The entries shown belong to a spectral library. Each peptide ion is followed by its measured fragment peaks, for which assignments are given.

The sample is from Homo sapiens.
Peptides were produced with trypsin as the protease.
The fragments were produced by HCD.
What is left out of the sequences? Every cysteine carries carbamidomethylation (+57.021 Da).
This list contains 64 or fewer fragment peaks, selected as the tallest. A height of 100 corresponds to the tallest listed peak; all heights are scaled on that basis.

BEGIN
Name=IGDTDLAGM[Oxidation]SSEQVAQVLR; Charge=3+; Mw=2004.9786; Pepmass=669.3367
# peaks
• 120.081 (3)
• 124.040 (3)
• 129.067 (5) <internal-AG>
• 136.076 (3)
• 143.119 (3) <a2>
• 157.060 (3)
• 157.135 (3)
• 158.093 (4) <y1-NH3>
• 171.113 (2) <b2>
• 175.120 (32) <y1>
• 182.129 (3)
• 183.114 (5)
• 199.073 (6) <internal-DT-H2O>
• 200.104 (6) <internal-AQ>
• 200.140 (3)
• 205.065 (3) <internal-GM[Oxidation]>
• 217.083 (12) <internal-DT>
• 221.086 (2)
• 240.099 (5)
• 271.178 (6) <y2-NH3>
• 282.145 (4)
• 285.009 (3)
• 286.141 (4) <b3>
• 288.205 (17) <y2>
• 299.173 (6) <internal-QVA>
• 330.165 (3)
• 339.168 (3)
• 341.020 (17)
• 343.019 (17)
• 355.075 (10)
• 356.072 (6)
• 359.031 (22)
• 361.028 (12)
• 387.191 (4) <b4>
• 387.274 (21) <y3>
• 431.088 (5)
• 442.266 (3)
• 456.208 (4)
• 484.207 (11) <b5-H2O>
• 488.195 (3)
• 497.322 (5) <y4-H2O>
• 498.308 (11) <y4-NH3>
• 502.220 (10) <b5>
• 507.976 (5)
• 515.093 (3)
• 515.334 (31) <y4>
• 531.297 (4)
• 555.235 (4)
• 573.253 (10)
• 586.371 (100) <y5>
• 615.309 (4) <b6>
• 685.440 (49) <y6>
• 686.340 (4) <b7>
• 725.349 (5) <b8-H2O>
• 743.355 (4) <b8>
• 795.494 (4)
• 796.486 (4)
• 813.499 (26) <y7>
• 942.539 (16) <y8>
• 943.558 (4)
• 959.404 (3)
• 1116.597 (5)
• 1282.663 (3)
• 1972.719 (4)
END
Confidence: firm, 99%

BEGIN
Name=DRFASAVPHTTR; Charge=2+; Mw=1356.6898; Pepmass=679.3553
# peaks
• 110.072 (15) <immonium H>
• 120.082 (5) <immonium F>
• 129.103 (5)
• 131.080 (5)
• 154.855 (5)
• 157.109 (9) <y1-H2O>
• 158.094 (7) <y1-NH3>
• 175.120 (89) <y1>
• 208.363 (6)
• 225.914 (7)
• 235.121 (58) <internal-PH>
• 255.109 (54) <b2-NH3>
• 272.137 (39) <b2>
• 276.169 (9) <y2>
• 375.491 (8)
• 402.178 (15) <b3-NH3>
• 594.304 (17) <y5-NH3>
• 602.236 (10)
• 611.329 (100) <y5>
• 621.841 (62) <y11^2+>
• 633.355 (11)
• 670.846 (11) <prec-NH3^2+>
• 710.391 (10) <y6>
• 719.391 (34) <a7>
• 747.380 (81) <b7>
• 868.472 (32) <y8>
• 869.459 (9)
• 908.621 (9)
• 939.506 (13) <y9>
• 1086.591 (54)
• 1140.574 (14)
• 1240.331 (10)
END
Confidence: firm, 99%

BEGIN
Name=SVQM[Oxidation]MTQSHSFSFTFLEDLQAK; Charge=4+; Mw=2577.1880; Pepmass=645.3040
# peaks
• 110.072 (4) <immonium H>
• 120.081 (100) <immonium F>
• 129.102 (9) <y1-H2O>
• 147.113 (7) <y1>
• 159.113 (34) <a2>
• 187.108 (12) <b2>
• 201.123 (6) <y2-NH3>
• 207.113 (6)
• 213.069 (5)
• 215.139 (8) <internal-LE-CO>
• 218.150 (15) <y2>
• 221.128 (8) <internal-FT-CO>
• 231.113 (4) <internal-FT-H2O>
• 233.165 (11) <internal-FL-CO>
• 242.150 (6) <internal-LQ>
• 243.134 (7) <internal-LE>
• 245.077 (4) <internal-ED>
• 249.123 (5) <internal-FT>
• 259.074 (5)
• 261.160 (5) <internal-FL>
• 263.140 (6)
• 269.161 (10)
• 276.103 (5) <internal-QM[Oxidation]>
• 315.167 (11) <b3>
• 318.145 (8)
• 328.198 (7) <y3-H2O>
• 329.182 (13) <y3-NH3>
• 340.150 (5) <internal-LED-H2O>
• 346.209 (9) <y3>
• 357.178 (8) <internal-DLQ>
• 358.160 (9) <internal-LED>
• 440.262 (9)
• 459.292 (23) <y4>
• 462.201 (6) <b4>
• 468.209 (5)
• 480.220 (5)
• 537.315 (51)
• 573.231 (5)
• 574.320 (42) <y5>
• 582.232 (7)
• 591.240 (5)
• 675.279 (9) <b12-H2O^2+>
• 684.292 (6) <b12^2+>
• 685.356 (13) <y6-H2O>
• 697.290 (7)
• 697.782 (7)
• 703.362 (88) <y6>
• 706.289 (10)
• 707.419 (10)
• 758.327 (4)
• 767.363 (4)
• 776.339 (5)
• 790.328 (5)
• 799.334 (8)
• 799.844 (8)
• 808.480 (6)
• 816.446 (47) <y7>
• 963.520 (12) <y8>
• 1005.428 (6)
• 1013.470 (9)
• 1014.459 (5)
• 1283.514 (5)
• 1284.594 (5)
• 1289.608 (5) <prec^2+>
END
Confidence: good, 85%
Not ruled out: SVQMM[Oxidation]TQSHSFSFTFLEDLQAK (speculative, 10%)

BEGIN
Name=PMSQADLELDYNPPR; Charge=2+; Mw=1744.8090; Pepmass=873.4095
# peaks
• 117.223 (3)
• 127.189 (2)
• 127.971 (3)
• 130.849 (3)
• 149.478 (3)
• 153.102 (38)
• 162.309 (3)
• 175.118 (10) <y1>
• 188.387 (3)
• 201.105 (79) <a2>
• 204.866 (4)
• 216.097 (20) <internal-SQ>
• 229.100 (62) <b2>
• 272.169 (9) <y2>
• 284.007 (6)
• 287.135 (6) <internal-SQA>
• 294.948 (5)
• 309.188 (4)
• 316.131 (32) <b3>
• 327.110 (4)
• 333.156 (9)
• 346.227 (5)
• 352.195 (8) <y3-NH3>
• 369.223 (100) <y3>
• 416.195 (5) <a4>
• 426.178 (9) <b4-H2O>
• 444.190 (26) <b4>
• 457.692 (5)
• 483.266 (24) <y4>
• 515.228 (27) <b5>
• 532.449 (5)
• 584.243 (7)
• 612.247 (9) <b6-H2O>
• 630.254 (46) <b6>
• 646.332 (59) <y5>
• 743.339 (7) <b7>
• 761.354 (50) <y6>
• 854.365 (10) <b8-H2O>
• 855.401 (6)
• 864.397 (23) <prec-H2O^2+>
• 871.615 (6)
• 985.460 (10) <b9>
• 1003.482 (82) <y8>
• 1116.572 (60) <y9>
• 1231.589 (86) <y10>
• 1268.685 (6)
• 1302.627 (68) <y11>
• 1304.659 (7)
• 1430.668 (24) <y12>
• 1431.695 (8)
• 1499.686 (6)
• 1517.712 (78) <y13>
END
Confidence: firm, 99%